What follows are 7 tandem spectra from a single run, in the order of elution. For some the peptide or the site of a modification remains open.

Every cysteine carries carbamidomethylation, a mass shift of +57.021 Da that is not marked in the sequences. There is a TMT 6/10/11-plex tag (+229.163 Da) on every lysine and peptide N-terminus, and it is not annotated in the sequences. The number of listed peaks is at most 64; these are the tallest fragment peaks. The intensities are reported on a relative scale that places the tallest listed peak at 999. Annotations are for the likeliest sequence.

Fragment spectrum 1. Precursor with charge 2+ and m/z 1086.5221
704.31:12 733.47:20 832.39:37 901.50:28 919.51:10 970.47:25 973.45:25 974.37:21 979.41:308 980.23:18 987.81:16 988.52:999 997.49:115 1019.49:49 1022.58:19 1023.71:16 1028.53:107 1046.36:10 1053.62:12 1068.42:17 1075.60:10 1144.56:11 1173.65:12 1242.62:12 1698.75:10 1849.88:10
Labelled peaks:
y2	733.47
b4	704.31
b5	832.39
y6-H3PO4	1075.60
y7-H3PO4	1242.62
b7-H3PO4	1068.42
b11-H3PO4	1698.75
Top hit: SEEEQS(+79.97)S(+79.97)SSVKK - 65%; SEEEQS(+79.97)SS(+79.97)SVKK - 15%; SEEEQSSS(+79.97)S(+79.97)VKK - 5%
The fragments leave the site open.
Source protein: Heterogeneous nuclear ribonucleoproteins C1/C2 (HNRNPC, P07910) | Protein positions: 233-244 | Neutral mass: 2171.030 Da

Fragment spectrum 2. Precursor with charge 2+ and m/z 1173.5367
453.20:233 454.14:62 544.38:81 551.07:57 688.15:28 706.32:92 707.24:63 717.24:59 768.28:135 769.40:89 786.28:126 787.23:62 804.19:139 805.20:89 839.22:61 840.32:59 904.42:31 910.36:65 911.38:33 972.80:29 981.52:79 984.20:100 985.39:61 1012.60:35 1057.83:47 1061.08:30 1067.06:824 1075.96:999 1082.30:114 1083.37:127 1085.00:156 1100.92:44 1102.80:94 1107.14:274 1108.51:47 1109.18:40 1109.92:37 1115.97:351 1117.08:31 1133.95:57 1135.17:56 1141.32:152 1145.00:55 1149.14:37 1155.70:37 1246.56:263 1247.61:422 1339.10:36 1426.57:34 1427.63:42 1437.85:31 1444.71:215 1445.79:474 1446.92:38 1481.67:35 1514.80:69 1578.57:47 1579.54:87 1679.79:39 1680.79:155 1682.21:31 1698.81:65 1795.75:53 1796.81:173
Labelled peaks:
y7	768.28
y8	839.22
y9	910.36
y13	1246.56
y15	1444.71
y17	1698.81
y18	1795.75
b3	551.07
b14	1578.57
y15-H2O	1426.57
y15-NH3	1427.63
y17-H2O	1680.79
b5-H2O	717.24
b6-H3PO4	804.19
b8-H2O	1082.30
b8-NH3	1083.37
b3-H3PO4 or y4-H2O	453.20
b6-H3PO4 iso1	805.20
y9 iso1	911.38
Top hit: GPS(+79.97)PSS(+79.97)PTPPAAAAPAEQAPR - 50%; GPS(+79.97)PS(+79.97)SPTPPAAAAPAEQAPR - 40%
The fragments leave the site open.
Source protein: Glucocorticoid-induced transcript 1 protein (GLCCI1, Q86VQ1) | Protein positions: 103-123 | Neutral mass: 2345.059 Da

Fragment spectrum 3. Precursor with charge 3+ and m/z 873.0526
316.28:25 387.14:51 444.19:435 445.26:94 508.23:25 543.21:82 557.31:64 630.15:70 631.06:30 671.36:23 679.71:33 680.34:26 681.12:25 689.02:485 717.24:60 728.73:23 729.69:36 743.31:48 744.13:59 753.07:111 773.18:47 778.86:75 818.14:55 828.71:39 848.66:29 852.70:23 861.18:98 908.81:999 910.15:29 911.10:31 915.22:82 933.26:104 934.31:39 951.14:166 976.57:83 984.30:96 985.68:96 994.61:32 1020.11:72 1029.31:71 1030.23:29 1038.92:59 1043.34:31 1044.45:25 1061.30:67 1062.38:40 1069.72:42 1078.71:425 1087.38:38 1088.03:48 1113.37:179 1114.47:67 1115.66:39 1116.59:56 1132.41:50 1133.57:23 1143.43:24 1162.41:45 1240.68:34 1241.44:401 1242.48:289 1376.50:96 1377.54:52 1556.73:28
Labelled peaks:
y3	387.14
y4	444.19
y5	543.21
y6	630.15
y7	717.24
y9	933.26
y10	1061.30
y11	1132.41
y13	1376.50
y13++	689.02
y14++	753.07
b6	984.30
b7	1113.37
b8	1241.44
b10++	743.31
b11++	778.86
b14++	951.14
b17++	1087.38
y9-H2O	915.22
y10-H2O	1043.34
y13-H2O++	679.71
b5-H3PO4	773.18
b8-H3PO4	1143.43
b11-H3PO4++	729.69
b17-H2O++	1078.71
b15-H2O++ or b15-NH3++	985.68
y4 iso1	445.26
y6 iso1	631.06
y9 iso1	934.31
y10-H2O iso1	1044.45
y10 iso1	1062.38
b7 iso1	1114.47
y11 iso1	1133.57
b8 iso1	1242.48
y13 iso1	1377.54
Top hit: EESS(+79.97)ELEQPFAQDTSSVGPDR - 55%; EES(+79.97)SELEQPFAQDTSSVGPDR - 45%
The fragments leave the site open.
Neutral mass: 2616.136 Da

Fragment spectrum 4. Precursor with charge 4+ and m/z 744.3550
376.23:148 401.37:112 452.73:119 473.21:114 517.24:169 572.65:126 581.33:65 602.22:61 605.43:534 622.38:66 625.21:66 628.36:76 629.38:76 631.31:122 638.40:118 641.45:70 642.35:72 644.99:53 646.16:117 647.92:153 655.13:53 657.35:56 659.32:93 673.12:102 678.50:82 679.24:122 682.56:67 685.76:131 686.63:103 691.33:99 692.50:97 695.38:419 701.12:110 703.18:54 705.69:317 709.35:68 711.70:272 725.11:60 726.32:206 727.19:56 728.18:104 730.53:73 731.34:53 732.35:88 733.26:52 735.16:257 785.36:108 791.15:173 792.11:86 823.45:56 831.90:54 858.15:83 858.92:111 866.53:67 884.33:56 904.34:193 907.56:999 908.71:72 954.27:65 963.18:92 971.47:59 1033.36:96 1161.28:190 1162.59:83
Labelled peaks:
y1	376.23
y5++	401.37
y9++	628.36
y10++	685.76
y12++	785.36
y13++	858.92
y14++	907.56
y14+++	605.43
y15++	971.47
b5	791.15
b6	904.34
b7	1033.36
b8	1161.28
b15++	954.27
y4-H2O	726.32
y4-H2O iso1	727.19
b5 iso1	792.11
Top hit: EESSELEQPFAQDTSS(+79.97)VGPDRK - 45%; EESSELEQPFAQDTS(+79.97)SVGPDRK - 35%; EESSELEQPFAQDT(+79.97)SSVGPDRK - 15%
The fragments leave the site open.
Neutral mass: 2973.391 Da

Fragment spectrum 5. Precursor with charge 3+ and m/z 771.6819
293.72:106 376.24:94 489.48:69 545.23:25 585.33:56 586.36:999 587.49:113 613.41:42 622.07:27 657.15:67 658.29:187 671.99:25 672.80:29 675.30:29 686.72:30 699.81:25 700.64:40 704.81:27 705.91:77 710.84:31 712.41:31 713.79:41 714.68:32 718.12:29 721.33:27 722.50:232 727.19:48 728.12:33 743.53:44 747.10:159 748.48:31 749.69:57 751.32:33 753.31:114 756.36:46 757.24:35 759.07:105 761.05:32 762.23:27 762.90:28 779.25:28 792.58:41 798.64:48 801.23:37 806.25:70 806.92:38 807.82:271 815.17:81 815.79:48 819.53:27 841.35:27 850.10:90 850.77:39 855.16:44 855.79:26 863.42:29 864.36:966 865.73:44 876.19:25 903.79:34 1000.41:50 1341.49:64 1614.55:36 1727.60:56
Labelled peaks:
y1	376.24
y2	489.48
y3	586.36
y3++	293.72
y5	756.36
b6	1000.41
b9	1341.49
b11++	779.25
b12	1614.55
b12++	807.82
b13	1727.60
b13++	864.36
b3-H3PO4	613.41
b13-H3PO4++	815.17
y3 iso1	587.49
Top hit: S(+79.97)S(+79.97)FSSDPDESEGIPLK - 30%; SS(+79.97)FSS(+79.97)DPDESEGIPLK - 25%; SS(+79.97)FS(+79.97)SDPDESEGIPLK - 10%; S(+79.97)SFSS(+79.97)DPDESEGIPLK - 10%; another sequence or form - 25%
The fragments leave the site open.
Neutral mass: 2312.024 Da

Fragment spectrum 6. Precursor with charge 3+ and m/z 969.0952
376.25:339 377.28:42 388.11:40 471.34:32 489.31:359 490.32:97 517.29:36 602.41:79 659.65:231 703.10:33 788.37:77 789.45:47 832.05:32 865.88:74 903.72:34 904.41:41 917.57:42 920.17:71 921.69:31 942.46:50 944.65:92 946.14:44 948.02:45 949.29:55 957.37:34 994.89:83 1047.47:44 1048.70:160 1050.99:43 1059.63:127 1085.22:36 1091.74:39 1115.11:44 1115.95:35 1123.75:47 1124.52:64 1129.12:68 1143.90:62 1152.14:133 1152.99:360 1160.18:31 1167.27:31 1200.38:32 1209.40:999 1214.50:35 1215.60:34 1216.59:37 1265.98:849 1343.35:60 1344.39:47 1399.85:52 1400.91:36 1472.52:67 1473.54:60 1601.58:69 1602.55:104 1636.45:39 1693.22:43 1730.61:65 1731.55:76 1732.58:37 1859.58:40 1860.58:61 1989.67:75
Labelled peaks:
y1	376.25
y2	489.31
y3	602.41
y4	659.65
y5	788.37
y6	917.57
b7	1214.50
b8	1343.35
b9	1472.52
b10	1601.58
b11	1730.61
b11++	865.88
b12	1859.58
b13++	994.89
b14++	1059.63
b16++	1152.14
b18++	1265.98
b18-H3PO4++	1216.59
b17++ or y17++	1209.40
y1 iso1	377.28
y2 iso1	490.32
y5 iso1	789.45
b7 iso1	1215.60
b8 iso1	1344.39
b9 iso1	1473.54
b11 iso1	1731.55
Top hit: QMWDT(+79.97)NEEEEEEEEEGLLK - 99%
Source protein: BCL-6 corepressor-like protein 1 (BCORL1, Q5H9F3) | Protein positions: 1310-1328 | Neutral mass: 2904.264 Da | Order not fixed by the main ion series: Q1-E7

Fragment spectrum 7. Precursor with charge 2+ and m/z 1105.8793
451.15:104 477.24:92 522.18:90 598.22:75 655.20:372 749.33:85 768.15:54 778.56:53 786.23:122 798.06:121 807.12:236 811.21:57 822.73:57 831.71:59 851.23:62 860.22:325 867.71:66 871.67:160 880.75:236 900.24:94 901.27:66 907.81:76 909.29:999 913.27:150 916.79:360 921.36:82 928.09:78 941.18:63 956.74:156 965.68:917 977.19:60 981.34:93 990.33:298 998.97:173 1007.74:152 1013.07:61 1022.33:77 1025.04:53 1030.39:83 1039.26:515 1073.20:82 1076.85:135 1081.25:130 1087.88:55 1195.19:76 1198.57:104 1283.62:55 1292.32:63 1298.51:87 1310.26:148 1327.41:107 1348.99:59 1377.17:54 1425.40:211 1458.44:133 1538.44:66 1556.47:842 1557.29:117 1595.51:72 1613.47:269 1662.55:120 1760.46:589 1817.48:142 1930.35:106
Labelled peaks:
y4	451.15
y5	598.22
y7	786.23
y11	1298.51
y13	1556.47
b5	913.27
b7	1195.19
b8	1310.26
b9	1425.40
b11	1613.47
b12	1760.46
b13	1817.48
y7-H2O	768.15
b8-H2O	1292.32
b9-H3PO4	1327.41
b11-H2O	1595.51
b12-H3PO4	1662.55
b13-H3PO4++	860.22
b14-H3PO4++	916.79
y6 or b3	655.20
b10-H3PO4 or y13-H3PO4	1458.44
y13 iso1	1557.29
Top hit: EES(+79.97)EES(+79.97)DDDMGFGLFD - 99%
Neutral mass: 2209.744 Da | Order not fixed by the main ion series: E1-S3, S6-D7, M10-G11, L14-D16

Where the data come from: Biological source: Homo sapiens. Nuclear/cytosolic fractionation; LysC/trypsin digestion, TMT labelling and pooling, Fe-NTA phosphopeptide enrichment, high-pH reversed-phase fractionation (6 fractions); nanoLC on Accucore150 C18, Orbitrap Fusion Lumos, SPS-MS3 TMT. The peptides come from proteins digested with trypsin. The instrument in this experiment was Orbitrap Fusion Lumos; ions were fragmented by CID. Fragment masses are of low resolution, good to about 0.5 m/z.